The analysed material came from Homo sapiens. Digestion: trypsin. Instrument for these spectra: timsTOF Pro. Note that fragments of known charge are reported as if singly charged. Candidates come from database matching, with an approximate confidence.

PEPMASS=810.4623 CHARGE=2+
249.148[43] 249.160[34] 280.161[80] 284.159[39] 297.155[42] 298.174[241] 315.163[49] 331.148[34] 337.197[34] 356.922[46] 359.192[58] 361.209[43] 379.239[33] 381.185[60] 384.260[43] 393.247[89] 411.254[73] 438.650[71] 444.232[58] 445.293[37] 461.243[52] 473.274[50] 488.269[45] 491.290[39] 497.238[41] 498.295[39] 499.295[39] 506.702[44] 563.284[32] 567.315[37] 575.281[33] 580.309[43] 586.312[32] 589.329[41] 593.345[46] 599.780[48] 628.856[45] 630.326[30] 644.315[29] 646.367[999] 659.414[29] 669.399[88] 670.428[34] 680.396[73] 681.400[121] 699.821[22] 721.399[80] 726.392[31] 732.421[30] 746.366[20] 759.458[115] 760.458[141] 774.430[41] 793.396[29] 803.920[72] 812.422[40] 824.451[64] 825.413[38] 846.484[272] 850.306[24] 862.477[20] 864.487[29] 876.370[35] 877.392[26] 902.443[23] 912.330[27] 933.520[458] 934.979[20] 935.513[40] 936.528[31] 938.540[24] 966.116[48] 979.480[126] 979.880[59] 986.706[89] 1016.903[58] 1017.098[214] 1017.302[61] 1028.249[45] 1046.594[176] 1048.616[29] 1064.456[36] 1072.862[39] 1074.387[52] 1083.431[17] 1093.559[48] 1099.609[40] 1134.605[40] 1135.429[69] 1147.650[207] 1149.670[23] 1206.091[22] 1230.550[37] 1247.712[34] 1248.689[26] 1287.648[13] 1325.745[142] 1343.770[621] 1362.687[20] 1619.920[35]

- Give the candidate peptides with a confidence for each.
  YLPVTLSSIPVFQR
Probability correct: 0.99

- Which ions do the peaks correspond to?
  249.16	a_2
473.27	b_4
498.30	PVTLS internal
646.37	y_5
669.40	b_6-H2O
759.46	y_6
774.43	b_7
846.48	y_7
933.52	y_8
1046.59	y_9
1147.65	y_10
1325.75	y_12-H2O
1343.77	y_12
1619.92	p

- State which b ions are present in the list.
  b4 and b7.

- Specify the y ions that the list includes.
  y5, y6, y7, y8, y9, y10 and y12.

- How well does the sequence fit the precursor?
  The calculated m/z equals 810.4614; accordingly, the error equals +1.1 ppm.

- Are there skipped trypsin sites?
  It has none.